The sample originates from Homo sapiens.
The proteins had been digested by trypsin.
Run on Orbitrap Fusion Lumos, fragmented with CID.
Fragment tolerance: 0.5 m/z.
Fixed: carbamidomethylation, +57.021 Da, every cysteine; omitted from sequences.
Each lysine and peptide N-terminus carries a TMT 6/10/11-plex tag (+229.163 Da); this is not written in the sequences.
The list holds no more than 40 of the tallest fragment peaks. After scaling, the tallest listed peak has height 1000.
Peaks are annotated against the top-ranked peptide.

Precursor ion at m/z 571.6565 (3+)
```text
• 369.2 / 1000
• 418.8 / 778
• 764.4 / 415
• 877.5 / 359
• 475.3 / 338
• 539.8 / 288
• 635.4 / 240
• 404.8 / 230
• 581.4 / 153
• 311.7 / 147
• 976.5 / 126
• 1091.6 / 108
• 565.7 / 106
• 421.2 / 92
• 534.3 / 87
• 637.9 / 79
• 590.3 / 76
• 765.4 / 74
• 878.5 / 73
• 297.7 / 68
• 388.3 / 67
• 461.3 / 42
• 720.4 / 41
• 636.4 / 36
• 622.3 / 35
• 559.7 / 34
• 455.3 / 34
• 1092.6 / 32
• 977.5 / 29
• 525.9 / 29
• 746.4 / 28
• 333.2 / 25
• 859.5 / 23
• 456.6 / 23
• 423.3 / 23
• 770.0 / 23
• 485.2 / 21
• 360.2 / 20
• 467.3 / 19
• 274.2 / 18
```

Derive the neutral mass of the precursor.
From (m/z − 1.00728) × 3 we get 1711.948 Da.

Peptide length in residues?
13 residues long.

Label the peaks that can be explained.
ion	m/z
y2	274.2
b4^2	311.7
a2	360.2
b5^2	369.2
b2	388.3
b6^2	418.8
y3	421.2
b3-18	467.3
b7^2	475.3
b3	485.2
y4	534.3
b8^2	539.8
prec-18^3	565.7
b9-18^2	581.4
b9^2	590.3
b4	622.3
y5	635.4
y5 13C	636.4
b10-18^2	637.9
b11^2	720.4
y6-18	746.4
y6	764.4
y6 13C	765.4
b12^2	770.0
y7-18	859.5
y7	877.5
y7 13C	878.5
y8	976.5
y8 13C	977.5
y9	1091.6
y9 13C	1092.6

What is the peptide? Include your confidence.
- ASPHDVLETIFVR - 0.99

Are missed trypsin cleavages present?
None present.

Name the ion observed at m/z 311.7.
m/z 311.7 is identified as b4^2, representing the first 4 residues (ASPH), charge 2+.

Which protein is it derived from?
Autophagy-related protein 13 (ATG13, O75143), residues 360 to 372.